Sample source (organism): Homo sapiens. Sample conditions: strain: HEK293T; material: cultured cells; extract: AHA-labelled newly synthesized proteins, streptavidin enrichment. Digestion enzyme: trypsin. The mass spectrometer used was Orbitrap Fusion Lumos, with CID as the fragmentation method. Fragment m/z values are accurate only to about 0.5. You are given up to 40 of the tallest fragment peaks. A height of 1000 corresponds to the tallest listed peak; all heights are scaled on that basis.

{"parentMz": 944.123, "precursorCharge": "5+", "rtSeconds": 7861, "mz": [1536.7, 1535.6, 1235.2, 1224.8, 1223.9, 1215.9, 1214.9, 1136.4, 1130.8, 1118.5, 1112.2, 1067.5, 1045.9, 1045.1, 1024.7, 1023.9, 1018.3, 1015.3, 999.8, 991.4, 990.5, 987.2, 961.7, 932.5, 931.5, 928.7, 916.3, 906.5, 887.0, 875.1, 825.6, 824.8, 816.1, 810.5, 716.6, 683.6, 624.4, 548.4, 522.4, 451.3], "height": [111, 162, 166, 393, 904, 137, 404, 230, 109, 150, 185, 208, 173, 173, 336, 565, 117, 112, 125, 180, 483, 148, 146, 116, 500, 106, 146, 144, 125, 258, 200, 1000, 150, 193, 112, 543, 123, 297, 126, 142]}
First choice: [TMTpro]-K[TMTpro]PSLLYEGFESPTMASVPALQLTPANPPPPEVSNPK[TMTpro]
How sure: 90%
Calculated monoisotopic mass: 4715.5706 Da
Bond coverage: 8 of 35
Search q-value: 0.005
Protein: Bromodomain-containing protein 2 (BRD2, P25440)
Observed mass: 4715.579 Da
Matched peaks: 451.3 (y1) | 548.4 (y2) | 683.6 (y10++) | 824.8 (y13++) | 875.1 (y14++) | 931.5 (y15++) | 1136.4 (y19++) | 887.0 (b10++) | 1223.9 (b17++) | 1535.6 (b23++) | 1130.8 (b15++ or b5-NH3)